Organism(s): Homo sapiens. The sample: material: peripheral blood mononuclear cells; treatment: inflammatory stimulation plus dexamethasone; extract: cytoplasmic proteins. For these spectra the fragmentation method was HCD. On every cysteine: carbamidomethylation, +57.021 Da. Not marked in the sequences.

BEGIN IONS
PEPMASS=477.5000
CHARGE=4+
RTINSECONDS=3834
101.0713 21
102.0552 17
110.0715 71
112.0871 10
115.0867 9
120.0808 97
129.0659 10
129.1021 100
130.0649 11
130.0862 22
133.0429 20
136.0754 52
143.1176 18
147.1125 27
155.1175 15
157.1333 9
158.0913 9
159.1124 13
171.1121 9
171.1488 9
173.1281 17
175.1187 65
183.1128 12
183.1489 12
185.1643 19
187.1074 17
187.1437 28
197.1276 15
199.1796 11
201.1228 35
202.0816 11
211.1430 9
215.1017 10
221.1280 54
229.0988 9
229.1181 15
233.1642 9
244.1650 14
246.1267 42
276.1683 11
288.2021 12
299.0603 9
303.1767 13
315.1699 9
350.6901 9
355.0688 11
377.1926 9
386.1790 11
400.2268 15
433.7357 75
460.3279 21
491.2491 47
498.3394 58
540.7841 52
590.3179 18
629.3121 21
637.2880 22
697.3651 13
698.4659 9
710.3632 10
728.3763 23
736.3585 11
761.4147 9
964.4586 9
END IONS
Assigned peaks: {"immonium F": 120.08, "y(6)++": 433.74, "immonium H": 110.07, "y(1)": 175.12, "a(2)": 221.13, "immonium Y": 136.08, "y(8)++": 540.78, "y(7)++": 491.25, "internal DL-CO": 201.12, "b(6)": 728.38, "y(4)-NH3": 637.29, "immonium C(cam)": 133.04, "y(9)++": 590.32, "internal DV-CO": 187.11, "internal DL": 229.12, "y(11)++": 697.37, "y(5)-NH3": 736.36, "b(3)": 386.18, "immonium R-NH3": 112.09, "internal DV": 215.10, "b(6)-H2O": 710.36, "y(12)++": 761.41, "y(7)-NH3": 964.46, "y(5)++": 377.19, "y(1)-NH3": 158.09}
Likeliest peptide: TFHKDVVVDLVCYRR
Conf.: high, 90%
Other contenders: none in contention
PTMs: only the fixed ones
Chemical formula: C85H135N25O23S
Calculated monoisotopic mass: 1905.9883 Da
Matched intensity: 53%
Taxon: Homo sapiens
Order taken from the database: T1-H3, D5-V6, V11-R14